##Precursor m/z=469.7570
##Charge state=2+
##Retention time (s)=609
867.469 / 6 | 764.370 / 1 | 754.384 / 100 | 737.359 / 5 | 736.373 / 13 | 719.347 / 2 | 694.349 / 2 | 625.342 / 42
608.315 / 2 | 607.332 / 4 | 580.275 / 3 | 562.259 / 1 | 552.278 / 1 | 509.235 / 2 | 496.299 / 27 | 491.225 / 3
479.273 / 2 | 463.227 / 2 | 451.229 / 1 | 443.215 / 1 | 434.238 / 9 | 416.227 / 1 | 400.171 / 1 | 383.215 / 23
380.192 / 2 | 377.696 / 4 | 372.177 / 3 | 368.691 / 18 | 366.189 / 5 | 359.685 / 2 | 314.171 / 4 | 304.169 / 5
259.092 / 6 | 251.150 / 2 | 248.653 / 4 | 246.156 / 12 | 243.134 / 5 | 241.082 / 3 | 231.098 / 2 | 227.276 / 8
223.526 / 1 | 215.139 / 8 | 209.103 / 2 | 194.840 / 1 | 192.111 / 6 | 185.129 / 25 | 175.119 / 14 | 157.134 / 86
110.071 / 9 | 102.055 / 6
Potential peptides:
1. ALEELHAR (confidence 99%)
Modifications: none
Monoisotopic mass: 937.4981 Da
Precursor error: +1.4 ppm
Share of listed intensity explained: 93%
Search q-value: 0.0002
Matched peaks:
* 102.055 = imm(E)
* 110.071 = imm(H)
* 157.134 = a2
* 175.119 = y1
* 185.129 = b2
* 209.103 = int HA
* 215.139 = int LE-CO
* 231.098 = int EE-CO
* 241.082 = int EE-H2O
* 243.134 = int LE
* 246.156 = y2
* 248.653 = y4^2
* 251.150 = int LH
* 259.092 = int EE
* 304.169 = y5-H2O^2
* 314.171 = b3
* 366.189 = y3-NH3
* 368.691 = y6-H2O^2
* 372.177 = int LEE
* 377.696 = y6^2
* 380.192 = int ELH
* 383.215 = y3
* 434.238 = y7^2
* 443.215 = b4
* 451.229 = int ELHA
* 479.273 = y4-NH3
* 496.299 = y4
* 509.235 = int EELH
* 607.332 = y5-H2O
* 608.315 = y5-NH3
* 625.342 = y5
* 736.373 = y6-H2O
* 737.359 = y6-NH3
* 754.384 = y6
* 867.469 = y7

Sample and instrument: enzyme=trypsin. Fragmentation mode: HCD.